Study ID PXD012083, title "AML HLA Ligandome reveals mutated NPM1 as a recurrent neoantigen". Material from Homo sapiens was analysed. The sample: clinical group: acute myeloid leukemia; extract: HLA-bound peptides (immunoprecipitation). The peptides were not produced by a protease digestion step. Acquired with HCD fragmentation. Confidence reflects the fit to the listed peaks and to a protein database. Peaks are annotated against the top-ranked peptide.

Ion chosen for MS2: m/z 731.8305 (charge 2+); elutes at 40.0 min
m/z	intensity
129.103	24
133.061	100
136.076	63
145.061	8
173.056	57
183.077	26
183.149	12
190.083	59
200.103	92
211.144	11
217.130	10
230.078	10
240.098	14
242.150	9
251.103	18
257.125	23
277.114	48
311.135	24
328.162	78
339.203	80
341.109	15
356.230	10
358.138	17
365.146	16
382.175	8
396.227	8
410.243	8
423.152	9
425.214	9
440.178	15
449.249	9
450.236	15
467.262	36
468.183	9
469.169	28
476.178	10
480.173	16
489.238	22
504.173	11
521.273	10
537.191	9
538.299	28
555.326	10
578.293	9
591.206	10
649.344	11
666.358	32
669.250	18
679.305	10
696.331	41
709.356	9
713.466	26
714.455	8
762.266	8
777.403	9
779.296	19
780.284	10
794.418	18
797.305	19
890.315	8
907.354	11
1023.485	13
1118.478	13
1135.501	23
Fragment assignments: 133.06 -> y1 +N, 190.08 -> y2 +G, 277.11 -> y3 +S, 440.18 -> y4 +Y, 669.25 -> y7 +GGD, 797.31 -> y8 +Q, 1135.50 -> y11 +PLQ, 200.10 -> b2 +AQ, 328.16 -> b3 +Q, 425.21 -> b4 +P, 538.30 -> b5 +L, 666.36 -> b6 +Q, 794.42 -> b7 +Q, 1023.49 -> b10 +GGD, 173.06 -> y2-NH3, 423.15 -> y4-NH3, 537.19 -> y5-H2O, 779.30 -> y8-H2O, 780.28 -> y8-NH3, 907.35 -> y9-H2O, 1118.48 -> y11-NH3, 183.08 -> b2-NH3, 311.14 -> b3-NH3, 521.27 -> b5-NH3, 145.06 -> int(SG), 183.15 -> int(PL-CO), 211.14 -> int(PL), 230.08 -> int(GGD), 242.15 -> int(LQ), 251.10 -> int(YS), 257.13 -> int(QQ), 339.20 -> int(QPL), 358.14 -> int(QGGD), 467.26 -> int(QQPL), 136.08 -> imm. Y
Candidate: AQQPLQQGGDYSGN - 99%
Chemical formula: C60H91N19O24
Bonds covered: 10 of 13
Protein match: Heterogeneous nuclear ribonucleoprotein R (HNRNPR, O43390)
Taxon: Homo sapiens
Observed mass: 1461.646 Da